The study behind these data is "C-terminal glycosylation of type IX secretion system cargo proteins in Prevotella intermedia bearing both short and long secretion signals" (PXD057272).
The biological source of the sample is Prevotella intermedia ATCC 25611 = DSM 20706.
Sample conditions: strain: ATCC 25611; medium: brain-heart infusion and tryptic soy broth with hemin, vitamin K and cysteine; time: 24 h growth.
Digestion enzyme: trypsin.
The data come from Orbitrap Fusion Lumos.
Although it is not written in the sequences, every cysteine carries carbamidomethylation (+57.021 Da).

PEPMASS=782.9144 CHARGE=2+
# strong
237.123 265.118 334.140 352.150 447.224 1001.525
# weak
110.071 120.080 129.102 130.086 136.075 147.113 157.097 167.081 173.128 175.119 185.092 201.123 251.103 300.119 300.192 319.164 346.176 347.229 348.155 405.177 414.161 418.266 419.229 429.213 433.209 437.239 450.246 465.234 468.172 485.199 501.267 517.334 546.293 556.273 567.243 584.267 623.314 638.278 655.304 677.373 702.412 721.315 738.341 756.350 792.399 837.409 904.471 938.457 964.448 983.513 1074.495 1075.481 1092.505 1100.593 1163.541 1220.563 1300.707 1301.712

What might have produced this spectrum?
* TYSIVPSDNAVATVK, 99%

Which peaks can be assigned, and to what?
129.102 [y1-H2O] | 130.086 [y1-NH3] | 136.075 [imm. Y] | 147.113 [y1] | 157.097 [int. PS-CO] | 167.081 [int. PS-H2O] | 173.128 [int. SI-CO] | 185.092 [int. PS] | 201.123 [int. SI] | 237.123 [a2] | 251.103 [int. YS] | 265.118 [b2] | 300.119 [int. PSD] | 300.192 [int. SIV] | 334.140 [b3-H2O] | 347.229 [y3] | 352.150 [b3] | 414.161 [int. PSDN] | 418.266 [y4] | 437.239 [a4] | 447.224 [b4-H2O] | 465.234 [b4] | 485.199 [int. PSDNA] | 501.267 [y10^2] | 517.334 [y5] | 546.293 [b5-H2O] | 584.267 [int. PSDNAV] | 702.412 [y7] | 904.471 [y9] | 983.513 [y10-H2O] | 1001.525 [y10] | 1100.593 [y11] | 1300.707 [y13] | 1301.712 [y13+i]

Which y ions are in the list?
y1, y3, y4, y5, y7, y9, y10, y11 and y13.

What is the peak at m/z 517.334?
Ion y5 is the peak at m/z 517.334: the last 5 residues (VATVK), charge 1+.